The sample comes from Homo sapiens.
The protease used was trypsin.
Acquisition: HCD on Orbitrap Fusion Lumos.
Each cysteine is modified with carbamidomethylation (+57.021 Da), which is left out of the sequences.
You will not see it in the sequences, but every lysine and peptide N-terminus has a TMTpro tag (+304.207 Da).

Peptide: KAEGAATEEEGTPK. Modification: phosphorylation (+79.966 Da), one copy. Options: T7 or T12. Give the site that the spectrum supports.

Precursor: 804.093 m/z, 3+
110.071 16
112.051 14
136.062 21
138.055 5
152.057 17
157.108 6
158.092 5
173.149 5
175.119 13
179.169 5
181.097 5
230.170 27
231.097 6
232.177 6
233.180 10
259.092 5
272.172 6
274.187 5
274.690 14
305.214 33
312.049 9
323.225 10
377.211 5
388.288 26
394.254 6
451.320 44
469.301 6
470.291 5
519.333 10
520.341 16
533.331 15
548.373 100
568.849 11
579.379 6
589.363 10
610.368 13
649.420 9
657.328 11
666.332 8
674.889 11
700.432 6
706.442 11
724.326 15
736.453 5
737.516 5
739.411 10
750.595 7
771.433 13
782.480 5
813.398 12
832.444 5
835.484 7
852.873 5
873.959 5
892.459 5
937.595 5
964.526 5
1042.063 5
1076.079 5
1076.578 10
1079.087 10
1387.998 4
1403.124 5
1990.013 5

The site of modification is T7; the peptide is KAEGAAT(+79.97)EEEGTPK. Judged by y3 at 649.420, y4 at 706.442 and y5 at 835.484, the fit is to T7 and not to T12.

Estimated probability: 99%
Annotation: y2++ at 274.69 | intact tag at 305.21 | y1 at 451.32 | b3++ at 469.30 | b5++ at 533.33 | y2 at 548.37 | b6++ at 568.85 | b7-H3PO4++ at 610.37 | y3 at 649.42 | b8-H3PO4++ at 674.89 | y4 at 706.44 | b1 at 737.52 | b9-H3PO4++ at 739.41 | precursor-H3PO4+++ at 771.43 | b11-H3PO4++ at 832.44 | y5 at 835.48 | b3 at 937.60 | y6 at 964.53